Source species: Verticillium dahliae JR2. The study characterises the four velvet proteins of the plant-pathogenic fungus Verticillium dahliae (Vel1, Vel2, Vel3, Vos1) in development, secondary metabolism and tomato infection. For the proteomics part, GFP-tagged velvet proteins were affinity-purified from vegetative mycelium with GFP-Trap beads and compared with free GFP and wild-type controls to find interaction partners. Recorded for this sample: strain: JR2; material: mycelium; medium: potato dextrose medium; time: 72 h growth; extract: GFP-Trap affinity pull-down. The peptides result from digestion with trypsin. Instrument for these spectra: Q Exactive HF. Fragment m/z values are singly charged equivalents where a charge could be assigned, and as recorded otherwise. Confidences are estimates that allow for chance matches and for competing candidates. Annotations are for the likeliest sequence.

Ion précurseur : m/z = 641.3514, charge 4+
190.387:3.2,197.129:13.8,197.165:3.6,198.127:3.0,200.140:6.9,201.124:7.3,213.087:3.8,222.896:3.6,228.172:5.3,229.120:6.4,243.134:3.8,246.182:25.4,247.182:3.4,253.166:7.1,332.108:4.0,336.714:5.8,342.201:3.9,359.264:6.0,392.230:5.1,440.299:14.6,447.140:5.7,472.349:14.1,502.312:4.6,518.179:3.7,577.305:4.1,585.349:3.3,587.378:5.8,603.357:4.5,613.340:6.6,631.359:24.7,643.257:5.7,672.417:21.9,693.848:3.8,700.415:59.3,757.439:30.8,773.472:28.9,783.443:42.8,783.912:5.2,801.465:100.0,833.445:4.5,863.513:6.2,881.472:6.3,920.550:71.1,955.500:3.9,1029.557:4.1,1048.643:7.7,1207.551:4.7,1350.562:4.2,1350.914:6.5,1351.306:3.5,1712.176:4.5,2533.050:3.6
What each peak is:
internal PV 197.129
internal AK 200.140
internal LD-CO 201.124
y2-H2O 228.172
internal LD 229.120
y2 246.182
internal SDE 332.108
b6-NH3²⁺ 342.201
y3 359.264
b7-H2O²⁺ 392.230
b4 440.299
internal SDED 447.140
y4 472.349
y5 587.378
internal PVSDED 643.257
a6 672.417
b6 700.415
a7 773.472
b7-H2O 783.443
b7 801.465
y16²⁺ 881.472
y8 920.550
y9 1048.643
Proposed sequence: AVLRPYTPVSDEDAKGYLDLLVK
Posterior probability: 90%
Modified residues: none | Mass error: +0.9 ppm | Bonds covered: 9 of 22 | Species: Verticillium dahliae | Observed mass: 2561.376 Da